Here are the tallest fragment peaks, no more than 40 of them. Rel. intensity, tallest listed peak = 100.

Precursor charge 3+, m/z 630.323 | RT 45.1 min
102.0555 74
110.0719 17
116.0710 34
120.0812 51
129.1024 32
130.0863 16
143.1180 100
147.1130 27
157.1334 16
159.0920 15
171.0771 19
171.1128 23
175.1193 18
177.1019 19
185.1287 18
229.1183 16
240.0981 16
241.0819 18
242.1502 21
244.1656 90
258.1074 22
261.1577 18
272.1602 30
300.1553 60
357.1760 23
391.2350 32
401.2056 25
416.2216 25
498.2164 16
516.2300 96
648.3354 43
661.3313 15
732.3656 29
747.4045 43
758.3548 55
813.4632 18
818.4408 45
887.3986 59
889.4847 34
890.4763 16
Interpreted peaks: imm E at 102.0555 | imm F at 120.0812 | y1-H2O at 129.1024 | y1-NH3 at 130.0863 | a1 at 143.1180 | y1 at 147.1130 | LA-CO internal at 157.1334 | b1 at 171.1128 | LA internal at 185.1287 | DL internal at 229.1183 | EQ-H2O internal at 240.0981 | AAV internal at 242.1502 | y2 at 244.1656 | EQ internal at 258.1074 | a2 at 272.1602 | b2 at 300.1553 | VEQ internal at 357.1760 | y3 at 391.2350 | b3 at 401.2056 | b4-H2O at 498.2164 | b4 at 516.2300 | y5 at 648.3354 | y6 at 747.4045 | b6 at 758.3548 | y7 at 818.4408 | b7 at 887.3986 | y8 at 889.4847
Proposed sequence: (+57.02)-IETDLEELAAVEQFPK, probability 90%
Theoretical neutral mass: 1887.9466 Da
Matched intensity: 81%
Source protein: Translation initiation factor IF-3 (infC, A0AA91I4W0)
Location: 130-145
Order not fixed by the main ion series: L5-E6, E12-Q13

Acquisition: The sample was obtained from Methylomonas sp. Sample conditions: strain: DH-1; material: cells; medium: nitrate mineral salts medium with 20% methane. Proteolytic enzyme: trypsin. MS/MS on Q Exactive Plus, fragmentation by HCD.